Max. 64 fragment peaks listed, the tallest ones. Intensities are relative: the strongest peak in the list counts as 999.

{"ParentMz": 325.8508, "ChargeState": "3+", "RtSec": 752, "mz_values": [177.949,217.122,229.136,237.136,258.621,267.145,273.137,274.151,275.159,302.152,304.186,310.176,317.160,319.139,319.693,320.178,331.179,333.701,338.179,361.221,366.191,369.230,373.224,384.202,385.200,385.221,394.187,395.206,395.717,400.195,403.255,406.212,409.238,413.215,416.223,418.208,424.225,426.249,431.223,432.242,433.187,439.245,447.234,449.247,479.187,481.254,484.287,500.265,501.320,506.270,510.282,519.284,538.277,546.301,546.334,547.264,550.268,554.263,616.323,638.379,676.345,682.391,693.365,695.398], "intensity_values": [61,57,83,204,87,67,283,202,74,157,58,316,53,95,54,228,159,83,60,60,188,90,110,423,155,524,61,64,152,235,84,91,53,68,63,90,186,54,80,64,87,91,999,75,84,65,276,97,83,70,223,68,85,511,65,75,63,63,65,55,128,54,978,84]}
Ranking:
1. KGPFVHYK | very strong
Mods: none; Backbone bonds with an ion: 6 of 7; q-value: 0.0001; Residues the ladder does not order: Y7-K8
Interpreted peaks: 310.176 (y2+), 447.234 (y3+), 546.301 (y4+), 693.365 (y5+), 395.717 (y6++), 424.225 (y7++), 676.345 (y5-NH3+), 413.215 (b4-NH3+), 406.212 (b7-H2O++), 320.178 (parent-NH3+++), 384.202 (internal FVH), 400.195 (internal VHY), 481.254 (internal PFVH), 547.264 (internal FVHY)

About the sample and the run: The sample derives from Flavobacterium sp. F52. Recorded for this sample: strain: DSM2064 (UW101); material: whole cells; medium: minimal A medium with glucose. Proteins were digested with trypsin. Instrument = Orbitrap Fusion.